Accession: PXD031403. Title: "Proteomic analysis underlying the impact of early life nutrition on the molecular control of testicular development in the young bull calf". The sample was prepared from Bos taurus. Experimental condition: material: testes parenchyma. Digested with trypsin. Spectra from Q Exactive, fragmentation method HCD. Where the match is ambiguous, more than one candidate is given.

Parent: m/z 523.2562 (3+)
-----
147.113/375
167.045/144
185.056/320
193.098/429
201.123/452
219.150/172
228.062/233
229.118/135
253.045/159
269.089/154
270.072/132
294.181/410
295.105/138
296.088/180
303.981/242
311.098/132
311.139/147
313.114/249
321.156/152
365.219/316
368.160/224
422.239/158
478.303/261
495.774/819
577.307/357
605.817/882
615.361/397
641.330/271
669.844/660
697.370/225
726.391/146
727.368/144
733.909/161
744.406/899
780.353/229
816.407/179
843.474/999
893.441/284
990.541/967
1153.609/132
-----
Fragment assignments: y1 at 147.113 | int(VE-CO) at 201.123 | int(VE) at 229.118 | b3-H2O at 269.089 | b3-NH3 at 270.072 | y2 at 294.181 | int(YF) at 311.139 | y3 at 365.219 | int(GYF) at 368.160 | y7^2 at 422.239 | y4 at 478.303 | y8^2 at 495.774 | y9^2 at 577.307 | y10^2 at 605.817 | y5 at 615.361 | y11^2 at 641.330 | y12^2 at 669.844 | y6-H2O at 726.391 | y6 at 744.406 | y7 at 843.474 | y8 at 990.541 | y9 at 1153.609
Top candidate: NN[Deamidated]GAGYFVEHLAFK - 95%
Formula: C73H102N18O21; Precursor error: +0.0 ppm; Intensity explained: 71%; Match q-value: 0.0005; Source protein: Cytochrome b-c1 complex subunit 1, mitochondrial (UQCRC1, P31800); Taxon: Bos taurus; Precursor neutral mass: 1566.747 Da